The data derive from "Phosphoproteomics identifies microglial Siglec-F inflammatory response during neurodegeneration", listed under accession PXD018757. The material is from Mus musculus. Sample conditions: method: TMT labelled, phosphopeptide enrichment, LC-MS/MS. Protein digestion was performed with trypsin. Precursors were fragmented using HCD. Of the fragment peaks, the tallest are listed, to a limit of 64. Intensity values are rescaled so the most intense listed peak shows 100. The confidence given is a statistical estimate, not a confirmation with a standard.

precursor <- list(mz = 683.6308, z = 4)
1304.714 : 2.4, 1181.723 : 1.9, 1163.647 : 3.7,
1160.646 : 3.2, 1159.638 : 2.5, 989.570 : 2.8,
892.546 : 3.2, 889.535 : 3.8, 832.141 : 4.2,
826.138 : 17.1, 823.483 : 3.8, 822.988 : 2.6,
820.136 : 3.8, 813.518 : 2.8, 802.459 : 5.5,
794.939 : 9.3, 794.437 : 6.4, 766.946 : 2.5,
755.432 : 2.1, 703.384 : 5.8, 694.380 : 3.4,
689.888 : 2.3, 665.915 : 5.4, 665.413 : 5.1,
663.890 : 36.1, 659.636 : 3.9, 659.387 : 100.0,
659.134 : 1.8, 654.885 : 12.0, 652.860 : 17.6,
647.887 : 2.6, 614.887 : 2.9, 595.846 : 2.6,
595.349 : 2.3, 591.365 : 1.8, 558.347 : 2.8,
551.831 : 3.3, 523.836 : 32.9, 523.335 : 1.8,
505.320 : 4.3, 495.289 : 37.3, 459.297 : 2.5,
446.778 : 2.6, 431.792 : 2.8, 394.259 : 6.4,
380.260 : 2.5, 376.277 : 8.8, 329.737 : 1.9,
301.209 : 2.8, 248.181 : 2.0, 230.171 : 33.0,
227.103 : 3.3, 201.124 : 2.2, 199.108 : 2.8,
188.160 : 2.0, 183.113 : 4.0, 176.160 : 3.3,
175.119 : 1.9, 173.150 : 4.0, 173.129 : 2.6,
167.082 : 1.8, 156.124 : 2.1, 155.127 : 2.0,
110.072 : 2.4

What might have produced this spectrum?
(+229.16)-AK(+229.16)ESDLSDTLS(+79.97)PSK(+229.16)EK(+229.16) (confident)

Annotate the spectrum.
376.277 -> y1+; 505.320 -> y2+; 431.792 -> y3++; 523.836 -> y5++; 301.209 -> b1+; 329.737 -> b2++; 394.259 -> b3++; 989.570 -> b5+; 495.289 -> b5++; 551.831 -> b6++; 595.349 -> b7++; 1304.714 -> b8+; 652.860 -> b8++; 703.384 -> b9++; 558.347 -> y6-H3PO4++; 614.887 -> y7-H3PO4++; 665.413 -> y8-H3PO4++; 822.988 -> y11-H3PO4++; 694.380 -> b9-H2O++; 794.437 -> b11-H3PO4++; 659.134 -> parent-H3PO4++++; 230.171 -> whole tag; 595.846 -> b7++ 13C; 665.915 -> y8-H3PO4++ 13C; 794.939 -> b11-H3PO4++ 13C; 823.483 -> y11-H3PO4++ 13C

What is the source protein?
Sarcolemmal membrane-associated protein (Slmap, Q3URD3), residues 459 to 474.

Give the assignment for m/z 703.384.
m/z 703.384 = b9++; the first 9 residues (AKESDLSDT), charge 2+.